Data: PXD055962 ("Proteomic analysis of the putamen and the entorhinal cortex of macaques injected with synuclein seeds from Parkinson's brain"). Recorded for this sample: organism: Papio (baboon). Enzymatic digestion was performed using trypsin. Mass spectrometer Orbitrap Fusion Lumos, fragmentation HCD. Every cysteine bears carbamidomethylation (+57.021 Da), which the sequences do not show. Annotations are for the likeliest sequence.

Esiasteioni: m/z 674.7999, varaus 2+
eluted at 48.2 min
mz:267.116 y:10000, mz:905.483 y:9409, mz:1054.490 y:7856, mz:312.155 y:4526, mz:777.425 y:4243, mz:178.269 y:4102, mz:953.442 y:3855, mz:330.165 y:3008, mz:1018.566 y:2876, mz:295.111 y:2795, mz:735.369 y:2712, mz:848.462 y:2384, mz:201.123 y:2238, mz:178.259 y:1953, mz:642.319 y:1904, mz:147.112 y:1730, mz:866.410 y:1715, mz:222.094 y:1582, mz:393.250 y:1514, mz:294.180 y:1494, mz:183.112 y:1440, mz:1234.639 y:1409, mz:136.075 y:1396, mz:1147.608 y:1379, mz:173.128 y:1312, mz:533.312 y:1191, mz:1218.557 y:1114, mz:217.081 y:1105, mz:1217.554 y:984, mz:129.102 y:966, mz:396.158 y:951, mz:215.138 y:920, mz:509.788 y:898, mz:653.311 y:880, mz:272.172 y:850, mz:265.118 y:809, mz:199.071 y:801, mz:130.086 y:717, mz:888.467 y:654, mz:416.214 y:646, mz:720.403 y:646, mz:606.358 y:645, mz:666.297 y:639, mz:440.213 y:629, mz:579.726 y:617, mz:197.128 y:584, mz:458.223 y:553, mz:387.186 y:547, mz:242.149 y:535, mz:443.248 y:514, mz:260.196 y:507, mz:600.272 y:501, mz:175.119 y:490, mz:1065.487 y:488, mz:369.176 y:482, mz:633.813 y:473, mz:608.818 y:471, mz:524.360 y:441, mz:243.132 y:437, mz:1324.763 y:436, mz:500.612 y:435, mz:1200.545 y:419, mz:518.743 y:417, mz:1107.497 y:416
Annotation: 129.102 -> y1-H2O | 130.086 -> y1-NH3 | 136.075 -> immonium Y | 147.112 -> y1 | 260.196 -> y2 | 267.116 -> a2 | 295.111 -> b2 | 396.158 -> b3 | 518.743 -> y9-H2O++ | 533.312 -> y4 | 600.272 -> y10-H2O++ | 735.369 -> y6 | 866.410 -> y7 | 953.442 -> y8 | 1054.490 -> y9 | 1217.554 -> y10 | 1218.557 -> y10 isotope
Peptide: MYTSMSDCLIK - confident
PTMs: only the fixed ones | Intensity explained: 38% | Order taken from the database: S6-D7, C8-L9
Apparently also in the isolation window: ISELGAGNGGVVFK, charge 2, m/z 674.37; its peaks: 201.123 -> b2 | 294.180 -> y2 | 330.165 -> b3 | 393.250 -> y3 | 443.248 -> b4 | 606.358 -> y6 | 720.403 -> y7 | 777.425 -> y8 | 848.462 -> y9 | 905.483 -> y10 | 1018.566 -> y11 | 1147.608 -> y12 | 1234.639 -> y13